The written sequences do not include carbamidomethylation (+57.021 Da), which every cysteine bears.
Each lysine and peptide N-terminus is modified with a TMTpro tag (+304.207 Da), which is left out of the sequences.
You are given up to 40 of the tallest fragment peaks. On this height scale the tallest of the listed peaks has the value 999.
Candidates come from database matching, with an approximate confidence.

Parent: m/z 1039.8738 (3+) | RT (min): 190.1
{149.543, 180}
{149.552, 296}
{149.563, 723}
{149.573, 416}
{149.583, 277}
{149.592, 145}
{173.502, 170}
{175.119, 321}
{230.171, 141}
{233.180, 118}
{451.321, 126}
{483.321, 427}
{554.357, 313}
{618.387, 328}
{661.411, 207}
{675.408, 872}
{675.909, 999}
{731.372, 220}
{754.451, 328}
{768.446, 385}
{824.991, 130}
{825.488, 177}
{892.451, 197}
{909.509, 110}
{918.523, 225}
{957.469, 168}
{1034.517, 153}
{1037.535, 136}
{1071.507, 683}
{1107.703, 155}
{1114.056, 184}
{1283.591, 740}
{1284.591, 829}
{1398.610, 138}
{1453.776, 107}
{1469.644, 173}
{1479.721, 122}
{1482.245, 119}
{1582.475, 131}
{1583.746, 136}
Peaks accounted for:
175.119 → y1
483.321 → b3^2
554.357 → b5^2
618.387 → b6^2
675.408 → b7^2
675.909 → b7^2+i
731.372 → y6
768.446 → b8^2
824.991 → b9^2
825.488 → b9^2+i
909.509 → b11-NH3^2
957.469 → y8
1071.507 → y10
1107.703 → b5
1283.591 → y12
1284.591 → y12+i
1398.610 → y13
1469.644 → y14
Shortlist:
  KIDAAQNWLADPN[Deamidated]GGPEGEEQIR (confidence 98%)
Modified residues: deamidation on N13
Monoisotopic mass: 3116.6024 Da
Error: -0.9 ppm
Intensity explained: 61%
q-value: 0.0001
Protein match: Vinculin (Vcl, Q64727)
Residues the ladder does not order: K1-D3, P12-N13, P16-E17, G18-I22

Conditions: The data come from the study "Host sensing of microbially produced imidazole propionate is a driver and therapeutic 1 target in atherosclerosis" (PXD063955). The biological source of the sample is Mus musculus. The proteins were cleaved with trypsin. The peptide ions were fragmented by HCD; the mass spectrometer was Orbitrap Fusion.